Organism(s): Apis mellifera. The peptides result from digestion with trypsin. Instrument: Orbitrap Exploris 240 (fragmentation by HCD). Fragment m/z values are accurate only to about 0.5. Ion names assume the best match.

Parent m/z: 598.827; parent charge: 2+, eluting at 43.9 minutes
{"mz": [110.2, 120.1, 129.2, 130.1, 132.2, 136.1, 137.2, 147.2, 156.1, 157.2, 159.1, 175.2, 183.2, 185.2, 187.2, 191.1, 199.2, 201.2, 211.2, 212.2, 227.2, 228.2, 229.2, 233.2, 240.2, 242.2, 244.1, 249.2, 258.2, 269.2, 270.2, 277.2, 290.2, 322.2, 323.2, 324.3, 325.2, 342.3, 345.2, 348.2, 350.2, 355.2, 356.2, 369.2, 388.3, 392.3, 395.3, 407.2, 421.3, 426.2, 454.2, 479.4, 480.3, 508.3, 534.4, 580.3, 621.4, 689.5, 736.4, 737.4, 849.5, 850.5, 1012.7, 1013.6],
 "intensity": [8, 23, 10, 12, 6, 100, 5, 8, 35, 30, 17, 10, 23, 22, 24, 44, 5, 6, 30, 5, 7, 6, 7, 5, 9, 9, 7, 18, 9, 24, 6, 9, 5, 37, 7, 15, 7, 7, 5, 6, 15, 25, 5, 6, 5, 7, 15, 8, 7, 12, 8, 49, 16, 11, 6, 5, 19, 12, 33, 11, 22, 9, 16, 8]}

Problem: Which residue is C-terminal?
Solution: The residue is histidine (H).

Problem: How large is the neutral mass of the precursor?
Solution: Subtract 1.00728 from the m/z and multiply the result by 2: 1195.639 Da.

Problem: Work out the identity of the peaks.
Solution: 156.1 y1 | 269.2 y2 | 479.4 y4 | 689.5 y6 | 345.2 y6++ | 350.2 b2 | 407.2 b3 | 508.3 b4 | 322.2 a2 | 110.2 imm(H) | 159.1 imm(W)

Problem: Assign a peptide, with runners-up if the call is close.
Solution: YWGTPIPIIH [very high]